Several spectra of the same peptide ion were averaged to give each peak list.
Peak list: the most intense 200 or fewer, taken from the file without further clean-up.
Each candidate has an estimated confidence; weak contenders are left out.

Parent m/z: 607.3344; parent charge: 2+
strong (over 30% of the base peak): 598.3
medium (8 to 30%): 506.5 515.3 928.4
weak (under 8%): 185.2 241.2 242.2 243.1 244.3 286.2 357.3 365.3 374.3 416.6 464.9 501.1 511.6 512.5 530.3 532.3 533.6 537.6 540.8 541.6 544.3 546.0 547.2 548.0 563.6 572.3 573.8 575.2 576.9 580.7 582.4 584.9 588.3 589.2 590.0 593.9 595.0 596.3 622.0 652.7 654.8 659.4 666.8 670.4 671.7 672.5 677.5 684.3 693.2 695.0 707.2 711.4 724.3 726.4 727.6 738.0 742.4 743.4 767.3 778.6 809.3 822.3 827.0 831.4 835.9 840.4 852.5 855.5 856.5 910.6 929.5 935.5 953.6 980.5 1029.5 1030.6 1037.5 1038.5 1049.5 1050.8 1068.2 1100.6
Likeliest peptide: LATPFFYLNK 90%
Modifications: none
Chemical formula: C61H88N12O14
Calculated monoisotopic mass: 1212.6543 Da
Bonds covered: 2 of 9
Protein's organism: Schizosaccharomyces pombe
Order taken from the database: L1-A2, P4-K10
What each peak is:
m/z 286.2: b3
m/z 506.5: y8-H2O++
m/z 515.3: y8++
m/z 598.3: precursor-H2O++
m/z 928.4: y7
m/z 929.5: y7 isotope
m/z 1029.5: y8
m/z 1030.6: y8 isotope

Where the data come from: Organism of origin: Schizosaccharomyces pombe. Fragmentation = CID. Low-resolution MS/MS; allow 0.5 m/z on fragment masses.